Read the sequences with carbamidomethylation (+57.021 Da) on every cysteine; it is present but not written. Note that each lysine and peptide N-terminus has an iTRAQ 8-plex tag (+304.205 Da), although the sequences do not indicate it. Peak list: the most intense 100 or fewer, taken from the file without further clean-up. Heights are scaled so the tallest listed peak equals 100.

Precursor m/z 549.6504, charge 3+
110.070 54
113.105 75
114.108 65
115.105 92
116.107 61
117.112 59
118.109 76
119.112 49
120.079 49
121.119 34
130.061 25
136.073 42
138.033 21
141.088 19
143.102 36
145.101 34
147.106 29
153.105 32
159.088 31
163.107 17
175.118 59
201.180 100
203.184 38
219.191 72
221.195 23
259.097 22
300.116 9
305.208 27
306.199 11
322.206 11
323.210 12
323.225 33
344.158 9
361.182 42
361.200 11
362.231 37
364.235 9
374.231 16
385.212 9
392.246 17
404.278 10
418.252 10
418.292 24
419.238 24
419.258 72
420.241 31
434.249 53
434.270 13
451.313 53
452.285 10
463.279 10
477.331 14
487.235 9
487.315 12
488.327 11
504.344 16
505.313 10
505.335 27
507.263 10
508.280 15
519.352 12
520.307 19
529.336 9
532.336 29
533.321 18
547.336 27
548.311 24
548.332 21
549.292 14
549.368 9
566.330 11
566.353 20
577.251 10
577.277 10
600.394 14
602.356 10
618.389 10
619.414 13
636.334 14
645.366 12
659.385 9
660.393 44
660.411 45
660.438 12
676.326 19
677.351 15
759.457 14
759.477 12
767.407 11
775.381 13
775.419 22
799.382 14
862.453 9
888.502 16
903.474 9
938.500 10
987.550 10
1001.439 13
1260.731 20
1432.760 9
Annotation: 113.105: reporter, 114.108: reporter, 115.105: reporter, 116.107: reporter, 117.112: reporter, 118.109: reporter, 119.112: reporter, 121.119: reporter, 175.118: y1, 305.208: tag ion, 344.158: y3-NH3, 361.182: y3, 419.258: b1, 504.344: a2, 532.336: b2, 577.251: y5, 660.393: b3, 676.326: y6, 759.457: b4, 775.381: y7, 987.550: y9
ID: NIQVIVVTDGER
Estimated probability: 0.99
Competing matches: none close
PTMs: only the fixed ones
Elemental formula: C64[13C]7H123N20[15N]O23
Calculated monoisotopic mass: 1645.9306 Da
Bond coverage: 9 of 11
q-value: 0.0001
Observed mass: 1645.929 Da
Order not fixed by the main ion series: T8-D9, G10-E11

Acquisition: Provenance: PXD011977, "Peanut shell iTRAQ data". Organism of origin: Arachis hypogaea. Sample conditions: run type: fraction series; material: shell; extract: high-pH reversed-phase peptide fraction; itraq channels: mixed treatment conditions. The enzyme used for digestion was trypsin. Data were collected on TripleTOF 5600.